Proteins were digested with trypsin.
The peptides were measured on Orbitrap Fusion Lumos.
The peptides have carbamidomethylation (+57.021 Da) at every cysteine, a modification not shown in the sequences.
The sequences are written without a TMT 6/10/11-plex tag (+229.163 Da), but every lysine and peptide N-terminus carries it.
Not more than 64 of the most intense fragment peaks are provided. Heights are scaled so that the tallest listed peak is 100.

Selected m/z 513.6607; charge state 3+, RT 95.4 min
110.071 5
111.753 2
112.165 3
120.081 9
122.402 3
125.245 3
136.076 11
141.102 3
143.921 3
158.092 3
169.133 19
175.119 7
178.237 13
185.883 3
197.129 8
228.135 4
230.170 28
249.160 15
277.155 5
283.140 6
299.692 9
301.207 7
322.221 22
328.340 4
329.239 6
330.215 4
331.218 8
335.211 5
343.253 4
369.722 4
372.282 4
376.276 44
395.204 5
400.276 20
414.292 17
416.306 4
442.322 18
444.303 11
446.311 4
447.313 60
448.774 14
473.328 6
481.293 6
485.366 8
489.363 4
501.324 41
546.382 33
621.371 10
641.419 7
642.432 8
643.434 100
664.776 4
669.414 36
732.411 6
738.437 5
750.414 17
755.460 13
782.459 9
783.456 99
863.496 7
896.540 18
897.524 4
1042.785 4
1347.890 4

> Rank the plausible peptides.
TLGPANLPVAK
Certainty: 99%
Runners-up: none

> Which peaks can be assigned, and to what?
169.133 is int. PV-CO | 197.129 is int. PV | 228.135 is int. NL | 230.170 is intact tag | 283.140 is int. PAN | 322.221 is y4++ | 331.218 is b1 | 376.276 is y1 | 416.306 is a2 | 444.303 is b2 | 447.313 is y2 | 473.328 is a3 | 501.324 is b3 | 546.382 is y3 | 641.419 is a5 | 643.434 is y4 | 669.414 is b5 | 755.460 is a6 | 783.456 is b6 | 896.540 is b7